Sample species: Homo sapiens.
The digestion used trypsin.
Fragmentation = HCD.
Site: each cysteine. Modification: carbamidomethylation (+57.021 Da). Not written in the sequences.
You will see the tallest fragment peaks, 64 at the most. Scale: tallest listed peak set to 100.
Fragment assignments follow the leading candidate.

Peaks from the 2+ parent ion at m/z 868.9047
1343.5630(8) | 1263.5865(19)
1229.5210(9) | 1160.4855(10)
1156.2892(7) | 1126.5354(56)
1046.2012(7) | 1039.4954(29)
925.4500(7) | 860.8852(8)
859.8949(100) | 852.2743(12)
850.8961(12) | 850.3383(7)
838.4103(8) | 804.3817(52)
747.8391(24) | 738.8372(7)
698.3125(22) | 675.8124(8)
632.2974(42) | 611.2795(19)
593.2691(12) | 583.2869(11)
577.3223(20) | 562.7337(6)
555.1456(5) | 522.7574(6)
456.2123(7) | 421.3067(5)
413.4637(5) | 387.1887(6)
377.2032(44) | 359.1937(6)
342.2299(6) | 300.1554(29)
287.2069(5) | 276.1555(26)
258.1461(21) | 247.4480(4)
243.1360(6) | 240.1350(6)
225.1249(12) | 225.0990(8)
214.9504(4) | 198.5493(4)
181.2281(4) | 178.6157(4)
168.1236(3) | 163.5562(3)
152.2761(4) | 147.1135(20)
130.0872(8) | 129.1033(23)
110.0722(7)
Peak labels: {"y1": 147.1135, "y2": 276.1555, "y3": 377.2032, "y5": 577.3223, "y8": 838.4103, "y9": 925.4500, "y10": 1039.4954, "y11": 1126.5354, "y12": 1263.5865, "y12++": 632.2974, "y13++": 675.8124, "y15++": 747.8391, "y16++": 804.3817, "b2": 243.1360, "b3": 300.1554, "b4": 387.1887, "b6": 611.2795, "b7": 698.3125, "b12": 1160.4855, "y1-H2O": 129.1033, "y1-NH3": 130.0872, "y2-H2O": 258.1461, "y3-H2O": 359.1937, "y15-H2O++": 738.8372, "b2-H2O": 225.1249, "b5-H2O": 456.2123, "b6-H2O": 593.2691, "b14-NH3": 1343.5630, "a6": 583.2869, "prec-H2O++": 859.8949, "int(SH)": 225.0990, "H immonium": 110.0722}
Likeliest peptide: (+42.01)-SLGSSHSNSSSSSLTEK
Estimated probability: 0.99
Mods: acetylation on the N-terminus | Formula: C68H113N21O32 | Mass error: +5.1 ppm | Bonds covered: 13 of 16 | From protein: Protein FAM76B (FAM76B, Q5HYJ3) | Location: 148-164 | Order taken from the database: S13-L14